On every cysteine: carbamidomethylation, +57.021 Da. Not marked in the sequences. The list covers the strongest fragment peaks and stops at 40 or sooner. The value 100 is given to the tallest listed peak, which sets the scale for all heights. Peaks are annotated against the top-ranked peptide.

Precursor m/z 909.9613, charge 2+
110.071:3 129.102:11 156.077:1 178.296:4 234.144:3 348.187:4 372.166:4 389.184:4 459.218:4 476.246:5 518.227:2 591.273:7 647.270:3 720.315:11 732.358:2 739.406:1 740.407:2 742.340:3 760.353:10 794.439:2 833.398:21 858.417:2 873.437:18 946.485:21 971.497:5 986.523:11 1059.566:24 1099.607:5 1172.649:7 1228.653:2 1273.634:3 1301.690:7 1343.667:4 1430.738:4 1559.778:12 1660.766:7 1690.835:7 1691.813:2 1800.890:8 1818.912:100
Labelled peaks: 234.144 (y2 +SK); 348.187 (y3 +N); 476.246 (y4 +Q); 591.273 (y5 +D); 720.315 (y6 +E); 833.398 (y7 +L); 946.485 (y8 +L); 1059.566 (y9 +L); 1172.649 (y10 +I); 1301.690 (y11 +E); 1430.738 (y12 +E); 1559.778 (y13 +E); 389.184 (b3 +KME); 518.227 (b4 +E); 647.270 (b5 +E); 760.353 (b6 +I); 873.437 (b7 +L); 986.523 (b8 +L); 1099.607 (b9 +L); 1228.653 (b10 +E); 1343.667 (b11 +D); 129.102 (y1-H2O); 459.218 (y4-NH3); 742.340 (b6-H2O); 732.358 (a6); 1818.912 (p)
Proposed sequence: KMEEEILLLEDQNSK [99%]
Formula: C77H131N19O29S; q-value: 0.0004; Protein match: Myosin-10 (MYH10, P35580); Neutral mass: 1817.908 Da

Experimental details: The sample material stems from Homo sapiens. Affinity purification-mass spectrometry of Twin-Strep-tagged PD-1 expressed in Jurkat T cells to define the PD-1 interactome after contact with Raji B cells, with or without PD-L1 and the superantigen SEE. Cells were lysed before or 2 and 5 min after contact, with untagged PD-1 Jurkat cells as specificity controls, in three biological replicates. The runs here are peak lists from data-dependent runs used for spectral library building. Protein cleavage by trypsin. The instrument was Orbitrap Fusion Lumos. Multiply charged fragments may be listed at their singly charged m/z, since the data were charge-deconvoluted.